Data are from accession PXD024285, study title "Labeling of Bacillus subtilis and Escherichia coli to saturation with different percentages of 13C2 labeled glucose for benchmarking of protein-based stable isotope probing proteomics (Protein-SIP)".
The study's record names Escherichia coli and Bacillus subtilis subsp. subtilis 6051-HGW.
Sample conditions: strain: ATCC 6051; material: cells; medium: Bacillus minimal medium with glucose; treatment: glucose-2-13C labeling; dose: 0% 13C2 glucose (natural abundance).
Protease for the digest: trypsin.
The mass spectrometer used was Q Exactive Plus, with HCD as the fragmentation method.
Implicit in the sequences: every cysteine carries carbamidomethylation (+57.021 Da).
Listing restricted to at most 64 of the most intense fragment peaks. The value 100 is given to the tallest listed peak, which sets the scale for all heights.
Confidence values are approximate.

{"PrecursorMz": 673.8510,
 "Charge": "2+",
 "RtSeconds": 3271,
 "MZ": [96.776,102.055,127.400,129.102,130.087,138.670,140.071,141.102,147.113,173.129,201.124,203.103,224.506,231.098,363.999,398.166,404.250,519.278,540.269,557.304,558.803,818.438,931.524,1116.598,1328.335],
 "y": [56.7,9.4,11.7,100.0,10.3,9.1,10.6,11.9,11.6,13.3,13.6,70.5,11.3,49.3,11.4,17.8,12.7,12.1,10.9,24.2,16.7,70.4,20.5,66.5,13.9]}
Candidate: TEGGAIWLDKEK [99%]
Mods: none
Elemental formula: C60H95N15O20
Monoisotopic mass: 1345.6878 Da
Precursor error: -0.2 ppm
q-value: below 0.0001
Precursor neutral mass: 1345.687 Da
Stretches of unproven order: T1-E2, G3-A5, W7-L8, K10-E11
Peak identities:
102.055	E immonium
129.102	y1-H2O
130.087	y1-NH3
147.113	y1
203.103	a2
231.098	b2
398.166	b5-H2O
404.250	y3
519.278	y4
558.803	y10++
818.438	y6
931.524	y7
1116.598	y10